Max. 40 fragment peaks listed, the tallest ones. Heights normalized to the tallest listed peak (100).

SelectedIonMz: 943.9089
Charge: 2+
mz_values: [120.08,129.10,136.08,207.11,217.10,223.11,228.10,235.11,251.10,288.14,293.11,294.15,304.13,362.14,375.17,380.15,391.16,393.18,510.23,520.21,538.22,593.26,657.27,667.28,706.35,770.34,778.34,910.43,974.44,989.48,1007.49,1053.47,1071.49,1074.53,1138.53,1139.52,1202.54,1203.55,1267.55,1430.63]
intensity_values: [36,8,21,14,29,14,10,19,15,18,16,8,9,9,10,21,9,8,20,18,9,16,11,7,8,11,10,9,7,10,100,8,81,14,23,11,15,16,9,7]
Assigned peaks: 294.15 (y2); 510.23 (y4); 657.27 (y5); 770.34 (y6); 974.44 (y8); 1071.49 (y9); 1202.54 (y10); 235.11 (b2); 393.18 (b4); 129.10 (y1-18); 706.35 (y6-64); 1007.49 (y9-64); 1053.47 (y9-18); 1138.53 (y10-64); 593.26 (y10-17^2+); 217.10 (b2-18); 288.14 (b3-18); 375.17 (b4-18); 538.22 (b5-18); 667.28 (b6-18); 207.11 (a2); 223.11 (internal-SY-28); 251.10 (internal-SY); 293.11 (internal-YE); 362.14 (internal-SYE-18); 380.15 (internal-SYE); 120.08 (imm. F); 136.08 (imm. Y); 1203.55 (y10 isotope)
Putative peptide: FSASYEMPGFLM(ox)SEM(ox)K
Posterior probability: 99%
Next best: -
Modified residues: oxidation on M12 and oxidation on M15
Theoretical neutral mass: 1885.7936 Da
Mass error: +5.1 ppm
Share of listed intensity explained: 83%
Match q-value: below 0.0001
Precursor neutral mass: 1885.803 Da
Stretches of unproven order: F1-S2, A3-S4, Y5-E6, G9-F10, S13-E14, M15-K16

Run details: The sample was taken from Arabidopsis thaliana. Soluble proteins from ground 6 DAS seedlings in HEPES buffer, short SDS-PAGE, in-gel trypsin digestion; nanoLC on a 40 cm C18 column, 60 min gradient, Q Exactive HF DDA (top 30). The sample: strain: Col-0; genotype: wild type; material: seedlings (cotyledons); treatment: lincomycin; time: 6 days after sowing; extract: soluble protein fraction. Enzyme used for proteolysis: trypsin.